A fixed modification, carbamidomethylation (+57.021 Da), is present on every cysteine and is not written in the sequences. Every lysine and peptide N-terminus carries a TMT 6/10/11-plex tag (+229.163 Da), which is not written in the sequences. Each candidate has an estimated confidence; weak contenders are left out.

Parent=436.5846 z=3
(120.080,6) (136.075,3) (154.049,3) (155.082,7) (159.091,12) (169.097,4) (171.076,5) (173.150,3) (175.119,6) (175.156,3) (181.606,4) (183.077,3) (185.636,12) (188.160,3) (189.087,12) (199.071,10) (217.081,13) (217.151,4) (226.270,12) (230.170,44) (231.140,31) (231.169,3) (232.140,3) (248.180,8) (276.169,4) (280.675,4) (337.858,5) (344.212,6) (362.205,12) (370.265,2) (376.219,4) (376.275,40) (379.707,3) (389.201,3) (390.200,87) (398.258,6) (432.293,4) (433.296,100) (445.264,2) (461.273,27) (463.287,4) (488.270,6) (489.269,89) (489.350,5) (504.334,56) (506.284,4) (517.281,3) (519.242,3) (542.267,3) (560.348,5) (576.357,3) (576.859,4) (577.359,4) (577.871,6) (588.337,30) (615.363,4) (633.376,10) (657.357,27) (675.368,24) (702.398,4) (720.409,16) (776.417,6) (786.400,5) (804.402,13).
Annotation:
y2	433.30
b2	489.27
b1	390.20
y3	504.33
cleaved tag	230.17
y1	376.28
b3	588.34
b4-H2O	657.36
a2	461.27
b4	675.37
y5	720.41
internal SE	217.08
a1	362.21
internal SE-CO	189.09
y4	633.38
internal SE-H2O	199.07
b5-H2O	786.40
y4-H2O	615.36
y2++	217.15
y5-H2O	702.40
Leading candidate: CVVSEAGK (high, 99%)
Modifications: only the fixed ones
Calculated mass: 1306.7321 Da
Precursor error: -0.1 ppm
Share of listed intensity explained: 72%
Backbone bonds with an ion: 7 of 7
Protein's organism: Homo sapiens
Neutral mass: 1306.732 Da
Order taken from the database: none

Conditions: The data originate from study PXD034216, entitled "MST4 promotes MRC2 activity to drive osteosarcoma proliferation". Species of origin: Homo sapiens. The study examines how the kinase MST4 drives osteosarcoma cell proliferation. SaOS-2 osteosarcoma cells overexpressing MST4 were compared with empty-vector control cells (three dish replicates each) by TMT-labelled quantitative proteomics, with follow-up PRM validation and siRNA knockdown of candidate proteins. Protease: trypsin. Spectra were recorded on Orbitrap Fusion using HCD fragmentation.